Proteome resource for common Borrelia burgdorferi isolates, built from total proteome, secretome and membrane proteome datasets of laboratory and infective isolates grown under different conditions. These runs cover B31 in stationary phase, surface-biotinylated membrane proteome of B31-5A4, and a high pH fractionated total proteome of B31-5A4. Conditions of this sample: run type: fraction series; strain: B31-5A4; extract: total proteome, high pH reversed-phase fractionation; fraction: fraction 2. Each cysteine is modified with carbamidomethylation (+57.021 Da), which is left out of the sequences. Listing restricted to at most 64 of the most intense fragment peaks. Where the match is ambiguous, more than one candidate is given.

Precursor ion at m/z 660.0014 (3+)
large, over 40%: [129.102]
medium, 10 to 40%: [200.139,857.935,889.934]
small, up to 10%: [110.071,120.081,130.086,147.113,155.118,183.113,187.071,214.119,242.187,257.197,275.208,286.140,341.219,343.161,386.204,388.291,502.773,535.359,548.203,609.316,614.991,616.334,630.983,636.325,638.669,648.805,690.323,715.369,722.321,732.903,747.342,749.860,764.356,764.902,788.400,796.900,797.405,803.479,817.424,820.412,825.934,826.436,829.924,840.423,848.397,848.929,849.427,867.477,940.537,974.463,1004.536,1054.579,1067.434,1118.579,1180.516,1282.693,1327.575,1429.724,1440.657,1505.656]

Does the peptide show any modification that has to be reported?
Yes, it has oxidation on M6 and oxidation on M13.

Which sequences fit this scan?
AKGEVM[Oxidation]DLNHGQM[Oxidation]FLKK (99%)

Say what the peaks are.
immonium H = 110.07, b3-H2O²⁺ = 120.08, y1-H2O = 129.10, y1-NH3 = 130.09, y1 = 147.11, b2-NH3 = 183.11, b2 = 200.14, y2-H2O = 257.20, y2 = 275.21, int GEV = 286.14, int DLN = 343.16, b4 = 386.20, y3 = 388.29, y8²⁺ = 502.77, y4 = 535.36, y10²⁺ = 616.33, y16³⁺ = 636.33, prec-CH4SO³⁺ = 638.67, b12²⁺ = 648.81, b13²⁺ = 722.32, b7 = 747.34, y13-CH4SO²⁺ = 764.90, y13²⁺ = 796.90, y13²⁺ iso1 = 797.41, y7-CH4SO = 803.48, y15-CH4SO²⁺ = 857.94, y7 = 867.48, y15²⁺ = 889.93, y8-CH4SO = 940.54, b9 = 974.46, y8 = 1004.54, y9-CH4SO = 1054.58, y9 = 1118.58, y11-CH4SO = 1282.69, y12-CH4SO = 1429.72